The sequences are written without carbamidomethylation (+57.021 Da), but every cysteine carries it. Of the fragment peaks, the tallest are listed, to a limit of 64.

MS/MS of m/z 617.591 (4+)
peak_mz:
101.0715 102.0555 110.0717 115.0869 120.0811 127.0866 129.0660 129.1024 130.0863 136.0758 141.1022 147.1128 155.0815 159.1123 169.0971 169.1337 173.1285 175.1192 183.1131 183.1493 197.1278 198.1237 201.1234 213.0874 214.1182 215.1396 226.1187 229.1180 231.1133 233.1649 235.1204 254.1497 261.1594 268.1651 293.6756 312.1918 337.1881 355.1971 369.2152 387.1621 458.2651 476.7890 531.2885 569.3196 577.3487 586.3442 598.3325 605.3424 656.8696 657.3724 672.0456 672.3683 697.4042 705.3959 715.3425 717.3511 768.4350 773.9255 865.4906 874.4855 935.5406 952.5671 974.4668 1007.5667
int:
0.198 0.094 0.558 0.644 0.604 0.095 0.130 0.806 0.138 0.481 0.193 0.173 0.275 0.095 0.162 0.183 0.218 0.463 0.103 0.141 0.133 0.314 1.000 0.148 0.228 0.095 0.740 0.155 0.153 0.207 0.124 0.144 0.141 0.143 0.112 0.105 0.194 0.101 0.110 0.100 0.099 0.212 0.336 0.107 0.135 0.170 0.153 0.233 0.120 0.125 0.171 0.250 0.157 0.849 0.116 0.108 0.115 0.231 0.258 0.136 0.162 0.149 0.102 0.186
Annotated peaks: 175.1192 y1+ +R; 130.0863 y3+++ +GR; 586.3442 y5+ +PT; 293.6756 y5++; 952.5671 y9+; 476.7890 y9++; 656.8696 y13++; 705.3959 y14++ +P; 773.9255 y15++ +H; 1007.5667 y20++; 672.0456 y20+++; 229.1180 b2+ +DI; 569.3196 y5-NH3+; 935.5406 y9-NH3+; 201.1234 a2+; 254.1497 internal PVG; 268.1651 internal PGL; 312.1918 internal LPT; 355.1971 internal PGLS; 369.2152 internal GLPT; 605.3424 internal PGLSLH; 101.0715 Q immonium; 110.0717 H immonium; 657.3724 y13++ isotope
Ranked matches:
* DIPQPGLSLHPSSSVPVGLPTGRR | fairly high, 90%
Formula: C108H179N33O33
Theoretical neutral mass: 2466.3343 Da
Share of listed intensity explained: 40%
Bonds covered: 9 of 23
Protein's organism: Homo sapiens
Order taken from the database: D1-I2, P3-Q4, P5-L9, S12-V15, P16-L19, P20-T21, G22-R23

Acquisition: Source organism: Homo sapiens. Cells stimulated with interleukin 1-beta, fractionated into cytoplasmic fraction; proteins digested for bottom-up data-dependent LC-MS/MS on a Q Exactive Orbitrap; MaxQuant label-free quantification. Conditions of this sample: strain: HUVEC (primary human umbilical vein endothelial cells); material: endothelial cells; treatment: interleukin 1-beta; extract: cytoplasmic fraction; method: Q Exactive, data-dependent acquisition, label-free. enzyme=trypsin. MS2 fragmentation method: HCD.